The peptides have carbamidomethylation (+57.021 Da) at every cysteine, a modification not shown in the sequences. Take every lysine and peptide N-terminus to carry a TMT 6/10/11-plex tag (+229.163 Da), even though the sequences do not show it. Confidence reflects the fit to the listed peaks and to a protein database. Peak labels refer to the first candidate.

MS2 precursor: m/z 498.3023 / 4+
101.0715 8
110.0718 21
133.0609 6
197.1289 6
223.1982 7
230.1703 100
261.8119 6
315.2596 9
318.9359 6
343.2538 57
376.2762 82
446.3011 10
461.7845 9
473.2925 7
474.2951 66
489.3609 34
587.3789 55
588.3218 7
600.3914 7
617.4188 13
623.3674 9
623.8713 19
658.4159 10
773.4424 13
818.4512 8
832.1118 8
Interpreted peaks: y1 +K 376.2762, y2 +L 489.3609, y3 +Q 617.4188, b1 +I 343.2538, b2 +M 474.2951, b3 +L 587.3789, b4 +A 658.4159, b5 +D 773.4424, b7++ +KD 623.3674, y3-NH3 600.3914, a1 315.2596, a2 446.3011, int DK 473.2925, int DKD 588.3218, imm Q 101.0715, whole tag 230.1703
Best hit: IMLADKDQQLK [0.99]
Monoisotopic mass: 1989.1901 Da | Precursor error: -5.0 ppm | Explained intensity: 83% | Bond coverage: 9 of 10 | Protein's organism: Danio rerio | Measured neutral mass: 1989.180 Da | Order not fixed by the main ion series: K6-D7

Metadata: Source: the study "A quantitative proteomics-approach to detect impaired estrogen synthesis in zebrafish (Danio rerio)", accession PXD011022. Organism of origin: Danio rerio. Conditions of this sample: material: liver; time: 21 days exposure. Proteolysis: trypsin. Mass spectrometer: Q Exactive.